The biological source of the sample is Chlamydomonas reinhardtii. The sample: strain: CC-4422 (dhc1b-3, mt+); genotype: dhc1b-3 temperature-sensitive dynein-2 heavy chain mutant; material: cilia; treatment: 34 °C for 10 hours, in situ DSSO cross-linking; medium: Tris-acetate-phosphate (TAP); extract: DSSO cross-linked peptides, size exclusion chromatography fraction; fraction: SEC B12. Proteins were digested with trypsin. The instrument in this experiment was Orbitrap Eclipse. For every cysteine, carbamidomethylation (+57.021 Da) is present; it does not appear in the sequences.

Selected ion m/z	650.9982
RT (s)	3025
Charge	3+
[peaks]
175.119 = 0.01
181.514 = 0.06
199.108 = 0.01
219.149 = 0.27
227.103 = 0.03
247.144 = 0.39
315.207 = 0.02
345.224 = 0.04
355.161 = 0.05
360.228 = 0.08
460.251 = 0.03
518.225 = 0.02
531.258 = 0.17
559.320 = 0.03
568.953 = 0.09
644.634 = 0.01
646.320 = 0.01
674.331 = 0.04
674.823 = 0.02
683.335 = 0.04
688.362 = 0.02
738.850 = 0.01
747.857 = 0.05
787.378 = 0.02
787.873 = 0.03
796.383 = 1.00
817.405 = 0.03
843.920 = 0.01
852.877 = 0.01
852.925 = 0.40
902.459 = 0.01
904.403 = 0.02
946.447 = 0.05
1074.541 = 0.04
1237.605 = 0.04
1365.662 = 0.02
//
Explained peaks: {"796.383": "y13++", "852.925": "y14++", "247.144": "b2", "219.149": "a2", "531.258": "y13+++", "568.953": "y14+++", "360.228": "b3", "355.161": "PEQ internal", "946.447": "y8", "747.857": "y12++", "1237.605": "y10", "345.224": "y3", "1074.541": "y9", "674.331": "y11-H2O++", "683.335": "y11++", "817.405": "y7", "227.103": "PE internal", "559.320": "y5", "787.873": "y13-NH3++", "460.251": "y4", "787.378": "y13-H2O++", "688.362": "y6", "674.823": "y11-NH3++", "518.225": "PEQY internal", "1365.662": "y11", "175.119": "y1", "843.920": "y14-H2O++", "902.459": "y15++", "646.320": "PEQYK internal", "199.108": "PE-CO internal", "738.850": "y12-H2O++"}
Proposed sequence: FVIPEQYKEEEVDAVR
Reliability: 0.99
Error: -0.4 ppm | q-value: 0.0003 | From protein: Cytoplasmic dynein 2 light intermediate chain 1 (D1BLIC, Q7XA07)